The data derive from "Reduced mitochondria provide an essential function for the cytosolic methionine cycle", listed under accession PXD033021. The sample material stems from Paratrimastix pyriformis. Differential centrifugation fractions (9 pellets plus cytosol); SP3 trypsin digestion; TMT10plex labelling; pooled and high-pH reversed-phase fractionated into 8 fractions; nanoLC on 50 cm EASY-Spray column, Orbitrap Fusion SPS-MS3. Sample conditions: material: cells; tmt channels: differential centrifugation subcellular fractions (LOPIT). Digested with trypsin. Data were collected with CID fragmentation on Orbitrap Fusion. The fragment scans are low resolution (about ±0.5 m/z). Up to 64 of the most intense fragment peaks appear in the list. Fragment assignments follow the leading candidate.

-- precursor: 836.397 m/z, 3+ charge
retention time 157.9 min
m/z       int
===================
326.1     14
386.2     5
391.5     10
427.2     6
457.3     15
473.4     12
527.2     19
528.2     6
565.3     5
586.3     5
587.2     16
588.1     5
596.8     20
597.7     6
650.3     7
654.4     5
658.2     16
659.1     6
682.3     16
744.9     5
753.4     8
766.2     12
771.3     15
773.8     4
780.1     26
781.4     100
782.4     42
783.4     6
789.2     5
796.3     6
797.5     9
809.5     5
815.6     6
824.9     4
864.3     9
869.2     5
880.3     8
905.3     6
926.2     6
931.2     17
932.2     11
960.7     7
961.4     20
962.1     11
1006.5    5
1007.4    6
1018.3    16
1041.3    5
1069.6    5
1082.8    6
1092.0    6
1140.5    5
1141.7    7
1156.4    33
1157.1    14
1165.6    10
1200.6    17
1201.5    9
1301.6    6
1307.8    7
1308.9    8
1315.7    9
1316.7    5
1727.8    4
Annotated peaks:
m/z 326.1: y2 +FC[+57.0215]
m/z 427.2: y3 +T
m/z 587.2: y4 +C[+57.0215]
m/z 658.2: y5 +A
m/z 771.3: y6 +I
m/z 931.2: y7 +C[+57.0215]
m/z 1200.6: y10 +PTA
m/z 1315.7: y11 +D
m/z 386.2: b2 +[+229.1629]-GV
m/z 457.3: b3 +A
m/z 682.3: b5 +PQ
m/z 781.4: b6 +V
m/z 391.5: b6²⁺
m/z 1006.5: b8 +PQ
m/z 596.8: b9²⁺ +W
m/z 1307.8: b10 +D
m/z 789.2: b13²⁺ +PTA
m/z 961.4: b16²⁺ +C[+57.0215]IA
m/z 1041.3: b17²⁺ +C[+57.0215]
m/z 780.1: b13-H2O²⁺
m/z 1156.4: b19-H2O²⁺
m/z 753.4: b12²⁺ or y6-H2O
m/z 588.1: y4 13C
m/z 659.1: y5 13C
m/z 782.4: b6 13C
m/z 932.2: y7 13C
m/z 1201.5: y10 13C
m/z 1316.7: y11 13C
Putative IDs:
- [+229.1629]-GVAPQVPQWDPTAC[+57.0215]IAC[+57.0215]TFC[+57.0215] [firm, 99%]
Modified residues: a TMT 6/10/11-plex tag on the N-terminus, carbamidomethylation on C14, carbamidomethylation on C17 and carbamidomethylation on C20
Calculated mass: 2506.1646 Da
Share of listed intensity explained: 64%
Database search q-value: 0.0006
Protein: Pyruvate:ferredoxin oxidoreductase (PAPYR_12211, A0ABQ8U3W5)
Residues: 1394-1413
Protein's organism: Paratrimastix pyriformis
Specificity: one end was not made by the enzyme
Residues the ladder does not order: G1-V2, P4-Q5, P7-Q8, P11-A13, F19-C20